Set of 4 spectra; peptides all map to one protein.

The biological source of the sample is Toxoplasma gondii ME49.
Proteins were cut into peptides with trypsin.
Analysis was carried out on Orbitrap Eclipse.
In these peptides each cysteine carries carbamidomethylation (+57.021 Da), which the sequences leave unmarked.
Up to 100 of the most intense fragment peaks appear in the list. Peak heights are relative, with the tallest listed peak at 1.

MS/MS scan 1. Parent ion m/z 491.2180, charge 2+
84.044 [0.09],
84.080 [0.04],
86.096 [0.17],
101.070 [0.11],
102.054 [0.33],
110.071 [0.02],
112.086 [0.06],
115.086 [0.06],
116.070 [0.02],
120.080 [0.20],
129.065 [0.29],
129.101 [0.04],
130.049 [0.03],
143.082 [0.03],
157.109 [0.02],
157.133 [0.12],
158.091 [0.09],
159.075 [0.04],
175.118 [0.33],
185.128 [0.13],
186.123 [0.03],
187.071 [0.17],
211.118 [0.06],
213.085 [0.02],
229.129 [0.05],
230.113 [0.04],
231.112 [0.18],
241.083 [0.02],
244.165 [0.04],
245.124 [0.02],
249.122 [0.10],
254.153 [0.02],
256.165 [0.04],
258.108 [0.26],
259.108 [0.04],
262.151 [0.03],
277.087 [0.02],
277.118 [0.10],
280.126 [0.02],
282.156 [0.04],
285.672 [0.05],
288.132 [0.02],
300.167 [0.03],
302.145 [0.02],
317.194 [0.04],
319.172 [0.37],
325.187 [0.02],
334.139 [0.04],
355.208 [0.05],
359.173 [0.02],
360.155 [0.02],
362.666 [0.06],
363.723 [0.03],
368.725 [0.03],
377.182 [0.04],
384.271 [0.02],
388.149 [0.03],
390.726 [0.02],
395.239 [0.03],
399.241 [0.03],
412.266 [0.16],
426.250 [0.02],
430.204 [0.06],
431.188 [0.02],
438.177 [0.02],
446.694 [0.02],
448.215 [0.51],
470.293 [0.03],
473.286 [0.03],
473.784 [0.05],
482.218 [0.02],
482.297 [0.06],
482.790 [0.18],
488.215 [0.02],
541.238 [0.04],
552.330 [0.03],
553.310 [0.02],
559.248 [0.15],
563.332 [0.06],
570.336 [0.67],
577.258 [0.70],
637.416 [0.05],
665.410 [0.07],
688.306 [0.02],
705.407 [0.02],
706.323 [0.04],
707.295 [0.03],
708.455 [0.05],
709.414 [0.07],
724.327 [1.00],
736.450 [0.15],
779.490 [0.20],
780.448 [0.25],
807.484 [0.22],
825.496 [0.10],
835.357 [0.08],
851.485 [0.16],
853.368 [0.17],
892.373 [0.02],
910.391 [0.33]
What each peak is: 84.044 -> imm(E-H2O), 101.070 -> a2, 102.054 -> imm(E), 112.086 -> imm(R-NH3), 120.080 -> imm(F), 129.065 -> b2, 157.109 -> y1-H2O, 158.091 -> y1-NH3, 159.075 -> GE-CO internal, 175.118 -> y1, 187.071 -> GE internal, 230.113 -> a3, 245.124 -> y2-NH3, 249.122 -> EF-CO internal, 258.108 -> b3, 259.108 -> EF-H2O internal, 262.151 -> y2, 277.118 -> EF internal, 280.126 -> y5-H2O²⁺, 302.145 -> y3-NH3, 319.172 -> y3, 334.139 -> GEF internal, 362.666 -> y6²⁺, 430.204 -> y4-H2O, 431.188 -> y4-NH3, 446.694 -> y8-H2O²⁺, 448.215 -> y4, 559.248 -> y5-H2O, 577.258 -> y5, 707.295 -> y6-NH3, 724.327 -> y6, 835.357 -> y7-H2O, 853.368 -> y7, 892.373 -> y8-H2O, 910.391 -> y8
Sequences that fit: {"AGEFEEGSR": 0.99}
Likely interfering peptide: LAARPGVAAR, 2+, precursor 491.30. Ions: 185.128 -> b2, 256.165 -> b3, 317.194 -> y3, 412.266 -> b4, 473.286 -> y5, 570.336 -> y6, 665.410 -> b7, 736.450 -> b8, 807.484 -> b9

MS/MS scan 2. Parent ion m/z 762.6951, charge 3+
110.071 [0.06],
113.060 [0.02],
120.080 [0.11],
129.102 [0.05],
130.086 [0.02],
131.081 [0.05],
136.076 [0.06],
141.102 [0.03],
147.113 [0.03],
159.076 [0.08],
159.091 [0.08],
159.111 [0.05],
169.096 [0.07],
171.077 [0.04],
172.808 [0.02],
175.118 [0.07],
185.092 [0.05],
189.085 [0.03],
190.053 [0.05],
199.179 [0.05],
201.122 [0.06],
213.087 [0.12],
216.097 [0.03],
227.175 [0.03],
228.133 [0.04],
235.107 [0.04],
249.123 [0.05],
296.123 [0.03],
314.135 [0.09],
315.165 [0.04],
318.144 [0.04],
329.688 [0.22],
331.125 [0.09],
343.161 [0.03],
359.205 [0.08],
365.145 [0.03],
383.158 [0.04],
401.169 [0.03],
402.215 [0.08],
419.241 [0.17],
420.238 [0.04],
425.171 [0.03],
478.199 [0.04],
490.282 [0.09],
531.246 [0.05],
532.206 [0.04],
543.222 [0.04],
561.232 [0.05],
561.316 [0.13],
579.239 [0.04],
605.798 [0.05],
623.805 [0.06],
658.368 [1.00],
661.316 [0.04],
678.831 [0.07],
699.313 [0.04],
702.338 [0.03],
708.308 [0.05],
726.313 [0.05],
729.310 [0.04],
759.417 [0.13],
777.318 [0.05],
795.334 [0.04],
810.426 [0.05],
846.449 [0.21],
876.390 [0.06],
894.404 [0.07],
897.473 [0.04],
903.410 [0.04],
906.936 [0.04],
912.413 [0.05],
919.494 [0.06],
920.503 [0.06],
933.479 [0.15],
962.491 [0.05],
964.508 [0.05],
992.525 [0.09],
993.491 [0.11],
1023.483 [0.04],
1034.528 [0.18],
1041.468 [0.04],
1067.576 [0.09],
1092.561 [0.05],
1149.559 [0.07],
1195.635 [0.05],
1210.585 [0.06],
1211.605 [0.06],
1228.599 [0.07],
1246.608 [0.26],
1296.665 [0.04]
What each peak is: 120.080 -> imm(F), 131.081 -> a2, 141.102 -> PA-CO internal, 159.076 -> b2, 169.096 -> PA internal, 171.077 -> TS-H2O internal, 175.118 -> y1, 185.092 -> PD-CO internal, 189.085 -> TS internal, 213.087 -> PD internal, 216.097 -> b3, 228.133 -> VQ internal, 235.107 -> FS internal, 249.123 -> FT internal, 296.123 -> PDT-H2O internal, 314.135 -> PDT internal, 315.165 -> SVQ internal, 329.688 -> y6²⁺, 331.125 -> b4, 401.169 -> PDTS internal, 402.215 -> y3-NH3, 419.241 -> y3, 478.199 -> b5, 490.282 -> y4, 561.232 -> b6-H2O, 561.316 -> y5, 579.239 -> b6, 623.805 -> y12²⁺, 658.368 -> y6, 678.831 -> y13-H2O²⁺, 708.308 -> b7-H2O, 726.313 -> b7, 759.417 -> y7, 795.334 -> b8-H2O, 846.449 -> y8, 894.404 -> b9-H2O, 912.413 -> b9, 933.479 -> y9, 1034.528 -> y10, 1149.559 -> y11, 1228.599 -> y12-H2O, 1246.608 -> y12
Sequences that fit: {"SAGDFTFSVQPDTSSTPAAPFR": 0.99}

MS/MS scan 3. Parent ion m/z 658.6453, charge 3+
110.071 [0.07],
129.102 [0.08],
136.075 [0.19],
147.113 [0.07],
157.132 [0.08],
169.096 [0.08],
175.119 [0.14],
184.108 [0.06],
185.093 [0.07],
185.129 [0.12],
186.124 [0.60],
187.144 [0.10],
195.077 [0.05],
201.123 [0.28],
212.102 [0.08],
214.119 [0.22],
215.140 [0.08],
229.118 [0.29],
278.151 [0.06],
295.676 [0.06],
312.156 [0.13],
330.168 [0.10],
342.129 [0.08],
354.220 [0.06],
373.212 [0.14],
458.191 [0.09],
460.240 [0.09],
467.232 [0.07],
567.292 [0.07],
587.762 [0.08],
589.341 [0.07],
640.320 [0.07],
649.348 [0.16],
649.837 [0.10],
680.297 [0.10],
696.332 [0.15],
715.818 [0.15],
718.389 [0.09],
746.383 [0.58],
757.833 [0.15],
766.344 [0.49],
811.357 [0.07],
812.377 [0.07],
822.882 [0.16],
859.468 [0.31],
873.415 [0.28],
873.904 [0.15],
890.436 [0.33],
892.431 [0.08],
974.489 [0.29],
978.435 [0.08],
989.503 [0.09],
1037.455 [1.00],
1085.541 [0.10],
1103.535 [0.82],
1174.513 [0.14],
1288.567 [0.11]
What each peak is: 110.071 -> imm(H), 175.119 -> y1, 187.144 -> TI-CO internal, 201.123 -> a2, 215.140 -> TI internal, 229.118 -> b2, 312.156 -> b3-H2O, 330.168 -> b3, 342.129 -> PED internal, 460.240 -> b9-H2O²⁺, 567.292 -> y5, 587.762 -> y10²⁺, 680.297 -> y12²⁺, 696.332 -> y6, 715.818 -> y13²⁺, 757.833 -> y14-NH3²⁺, 766.344 -> y14²⁺, 811.357 -> y7, 812.377 -> b15-H2O²⁺, 822.882 -> y15²⁺, 873.415 -> y16²⁺, 1037.455 -> y9, 1174.513 -> y10, 1288.567 -> y11
Sequences that fit: {"VETITAANHPEDESFGTR": 0.99}

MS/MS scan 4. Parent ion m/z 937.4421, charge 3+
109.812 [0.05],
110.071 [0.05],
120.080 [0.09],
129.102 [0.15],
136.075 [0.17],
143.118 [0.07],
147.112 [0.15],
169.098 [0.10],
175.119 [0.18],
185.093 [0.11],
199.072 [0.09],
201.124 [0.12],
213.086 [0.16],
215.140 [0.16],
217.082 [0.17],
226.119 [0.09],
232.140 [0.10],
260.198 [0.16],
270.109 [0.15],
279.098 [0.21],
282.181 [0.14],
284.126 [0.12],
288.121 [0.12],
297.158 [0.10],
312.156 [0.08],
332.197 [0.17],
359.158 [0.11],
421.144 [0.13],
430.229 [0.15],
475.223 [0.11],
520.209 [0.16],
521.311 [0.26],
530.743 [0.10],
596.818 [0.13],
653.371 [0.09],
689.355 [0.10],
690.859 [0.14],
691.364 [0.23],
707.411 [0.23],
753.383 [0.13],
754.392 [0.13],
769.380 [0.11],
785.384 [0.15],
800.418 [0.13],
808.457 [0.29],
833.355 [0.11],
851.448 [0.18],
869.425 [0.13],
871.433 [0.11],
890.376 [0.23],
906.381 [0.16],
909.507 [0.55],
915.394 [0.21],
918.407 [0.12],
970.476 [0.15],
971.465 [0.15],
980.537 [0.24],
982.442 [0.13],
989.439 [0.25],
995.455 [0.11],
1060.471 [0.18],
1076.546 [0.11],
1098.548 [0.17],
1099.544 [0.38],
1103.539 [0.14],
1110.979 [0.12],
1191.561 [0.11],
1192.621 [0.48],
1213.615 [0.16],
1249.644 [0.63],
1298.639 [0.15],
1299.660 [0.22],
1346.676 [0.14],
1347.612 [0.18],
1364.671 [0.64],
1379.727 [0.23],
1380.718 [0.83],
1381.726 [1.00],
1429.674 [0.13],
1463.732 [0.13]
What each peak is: 120.080 -> imm(F), 129.102 -> y1-H2O, 147.112 -> y1, 260.198 -> y2, 270.109 -> DGP internal, 284.126 -> PDA internal, 288.121 -> ASE internal, 359.158 -> ASEA internal, 421.144 -> b4, 520.209 -> b5, 521.311 -> y4, 596.818 -> y11²⁺, 707.411 -> y6, 808.457 -> y7, 833.355 -> b9, 890.376 -> b10, 909.507 -> y8, 980.537 -> y9, 989.439 -> b11, 1060.471 -> b12, 1192.621 -> y11, 1249.644 -> y12, 1346.676 -> y13-H2O, 1364.671 -> y13, 1463.732 -> y14
Sequences that fit: {"SGEM[Oxidation]VGQGAGVASEAVDGPDATTSVNFLK": 0.98}

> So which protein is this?
glutamine--tRNA ligase (TGME49_217460, A0A125YXL3).

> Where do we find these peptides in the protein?
SAGDFTFSVQPDTSSTPAAPFR (37-58), SGEMVGQGAGVASEAVDGPDATTSVNFLK (231-259), AGEFEEGSR (409-417), VETITAANHPEDESFGTR (606-623).

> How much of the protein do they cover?
Coverage 9% (78/860 residues).